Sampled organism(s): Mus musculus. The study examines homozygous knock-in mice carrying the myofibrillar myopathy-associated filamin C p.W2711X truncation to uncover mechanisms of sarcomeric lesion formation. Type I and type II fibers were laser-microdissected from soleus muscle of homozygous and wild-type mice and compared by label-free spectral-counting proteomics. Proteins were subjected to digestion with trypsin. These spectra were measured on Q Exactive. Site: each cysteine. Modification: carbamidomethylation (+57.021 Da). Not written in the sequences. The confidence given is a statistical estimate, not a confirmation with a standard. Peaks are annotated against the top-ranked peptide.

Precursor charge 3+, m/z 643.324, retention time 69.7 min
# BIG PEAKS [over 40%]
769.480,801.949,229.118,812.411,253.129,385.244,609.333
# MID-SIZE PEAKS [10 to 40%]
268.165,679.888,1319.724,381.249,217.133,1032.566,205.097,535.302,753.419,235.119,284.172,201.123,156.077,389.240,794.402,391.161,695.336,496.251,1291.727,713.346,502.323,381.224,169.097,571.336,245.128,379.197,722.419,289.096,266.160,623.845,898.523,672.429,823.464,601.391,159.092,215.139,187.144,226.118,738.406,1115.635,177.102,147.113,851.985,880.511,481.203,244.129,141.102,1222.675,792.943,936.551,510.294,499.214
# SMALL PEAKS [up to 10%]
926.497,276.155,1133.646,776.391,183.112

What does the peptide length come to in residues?
Peptide length = 17 residues.

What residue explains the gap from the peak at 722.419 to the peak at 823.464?
The peaks are 101.045 apart, matching threonine (T) with residue mass 101.048.

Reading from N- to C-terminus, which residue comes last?
The residue is histidine (H).

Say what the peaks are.
253.129: y2
609.333: y5
205.097: b2
235.119: y2-H2O
156.077: y1
391.161: b4
496.251: y4
381.224: y3
722.419: y6
623.845: y11-H2O^2+
823.464: y7
177.102: a2
936.551: y8

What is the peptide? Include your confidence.
FGADICQAELTIIDKPH
Probability: 99%

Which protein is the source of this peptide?
Titin (Ttn, A2ASS6), residues 4517 to 4533.